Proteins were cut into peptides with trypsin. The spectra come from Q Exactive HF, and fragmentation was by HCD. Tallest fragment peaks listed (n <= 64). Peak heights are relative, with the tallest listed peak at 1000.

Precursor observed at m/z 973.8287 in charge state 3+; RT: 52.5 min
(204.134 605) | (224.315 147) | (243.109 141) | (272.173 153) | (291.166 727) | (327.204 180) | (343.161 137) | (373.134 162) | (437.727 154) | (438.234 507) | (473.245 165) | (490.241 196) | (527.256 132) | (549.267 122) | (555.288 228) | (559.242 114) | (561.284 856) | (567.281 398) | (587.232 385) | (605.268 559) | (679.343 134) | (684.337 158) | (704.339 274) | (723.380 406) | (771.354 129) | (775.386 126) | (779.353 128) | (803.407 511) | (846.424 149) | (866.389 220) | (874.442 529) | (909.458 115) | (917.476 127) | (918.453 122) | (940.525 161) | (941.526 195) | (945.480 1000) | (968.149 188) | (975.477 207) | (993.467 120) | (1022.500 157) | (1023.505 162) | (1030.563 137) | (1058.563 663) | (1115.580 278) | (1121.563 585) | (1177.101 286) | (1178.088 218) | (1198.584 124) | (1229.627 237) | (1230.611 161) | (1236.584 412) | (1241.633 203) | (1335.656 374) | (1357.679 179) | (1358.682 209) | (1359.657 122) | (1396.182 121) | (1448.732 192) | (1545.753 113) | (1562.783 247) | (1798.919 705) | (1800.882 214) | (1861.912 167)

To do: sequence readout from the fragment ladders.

The neutral mass is 2918.464 Da for the 3+ precursor at m/z 973.8287.

Here is the y series, read from the C-terminus and starting from water plus a proton (19.018):
y2 204.134: +185.116 = a gap that fits G + K (order open)
y3 291.166: +87.032 = S
y4 438.234: +147.068 = F
y5 567.281: +129.047 = E
y7 779.353: +212.072 = a gap that fits D + P (order open)
y8 866.389: +87.036 = S
y9 1022.500: +156.111 = R
y10 1121.563: +99.063 = V
y11 1236.584: +115.021 = D
y12 1335.656: +99.072 = V
y13 1448.732: +113.076 = L/I
y14 1562.783: +114.051 = N
y ion 1861.912: +299.129 = residues not identified by this step
Spacing between the final y ion and MH+: 1057.56 = residues not identified by this step

b series, read from the N-terminus, beginning at a proton (1.007):
b ion 490.241: +489.234 = residues not identified by this step
b ion 605.268: +115.027 = D
b ion 704.339: +99.071 = V
b ion 803.407: +99.068 = V
b ion 874.442: +71.035 = A
b ion 945.480: +71.038 = A
b ion 1058.563: +113.083 = L/I
b ion 1115.580: +57.017 = G
b ion 1229.627: +114.047 = N
b ion 1357.679: +128.052 = Q
b ion 1798.919: +441.240 = residues not identified by this step

Together the steps give <489.234>DVVAALGNQNLVDVRS<212.072>EFS<185.116>, with each open stretch written as its mass. L stands for leucine or isoleucine, which have the same mass.

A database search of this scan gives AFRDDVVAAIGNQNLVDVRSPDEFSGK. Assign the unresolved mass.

AFRD accounts for the 489.234 gap (calc. 489.234).
PD accounts for the 212.072 gap (calc. 212.080).
GK accounts for the 185.116 gap (calc. 185.116).
Peptide mass: 2918.452 Da (calculated).

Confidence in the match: almost certain, 99%
Ion assignments: y2 = 204.134; NQ internal = 243.109; y3 = 291.166; NLV internal = 327.204; b8^2 = 437.727; y4 = 438.234; b9^2 = 473.245; b4 = 490.241; y5-H2O = 549.267; y10^2 = 561.284; y5 = 567.281; b5 = 605.268; b13^2 = 679.343; b6 = 704.339; y7 = 779.353; b7 = 803.407; y8 = 866.389; b8 = 874.442; b9 = 945.480; parent-NH3^3 = 968.149; y9 = 1022.500; y19^2 = 1023.505; a10 = 1030.563; b10 = 1058.563; b11 = 1115.580; y10 = 1121.563; b22^2 = 1177.101; b12 = 1229.627; y11 = 1236.584; b23^2 = 1241.633; y12 = 1335.656; b13 = 1357.679; b25^2 = 1358.682; y13 = 1448.732; y14-NH3 = 1545.753; y14 = 1562.783; b17 = 1798.919; y17 = 1861.912